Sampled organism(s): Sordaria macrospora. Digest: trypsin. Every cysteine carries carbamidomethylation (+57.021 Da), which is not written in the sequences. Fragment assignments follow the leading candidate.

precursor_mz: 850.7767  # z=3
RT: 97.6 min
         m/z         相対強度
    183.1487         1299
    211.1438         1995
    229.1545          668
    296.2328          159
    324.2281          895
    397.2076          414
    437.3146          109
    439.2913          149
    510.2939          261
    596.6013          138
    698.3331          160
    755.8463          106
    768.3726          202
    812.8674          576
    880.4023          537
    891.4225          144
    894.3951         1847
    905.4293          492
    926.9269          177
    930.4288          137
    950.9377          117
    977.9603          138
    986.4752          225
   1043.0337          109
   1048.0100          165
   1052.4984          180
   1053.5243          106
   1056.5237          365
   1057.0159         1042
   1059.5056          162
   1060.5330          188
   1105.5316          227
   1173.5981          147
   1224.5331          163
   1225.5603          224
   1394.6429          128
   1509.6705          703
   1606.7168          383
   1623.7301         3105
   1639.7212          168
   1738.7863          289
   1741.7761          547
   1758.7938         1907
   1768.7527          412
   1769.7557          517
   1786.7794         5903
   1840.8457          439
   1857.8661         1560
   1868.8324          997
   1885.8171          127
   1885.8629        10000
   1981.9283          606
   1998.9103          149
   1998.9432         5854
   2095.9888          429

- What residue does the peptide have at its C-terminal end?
  Proline [P].

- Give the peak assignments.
  229.15 (y2) | 439.29 (y4) | 768.37 (b7) | 905.43 (b8) | 1052.50 (b9) | 1224.53 (b11) | 1394.64 (b13) | 1509.67 (b14) | 1623.73 (b15) | 1786.78 (b16) | 1885.86 (b17) | 1998.94 (b18) | 1056.52 (b19 2+) | 211.14 (y2-H2O) | 324.23 (y3-H2O) | 1606.72 (b15-NH3) | 1768.75 (b16-H2O) | 1769.76 (b16-NH3) | 1868.83 (b17-NH3) | 1981.93 (b18-NH3) | 1048.01 (b19-NH3 2+) | 1758.79 (a16)

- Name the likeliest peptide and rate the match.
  {"FAGQNHLHFGDGLDNYVILPIIP": "secure"}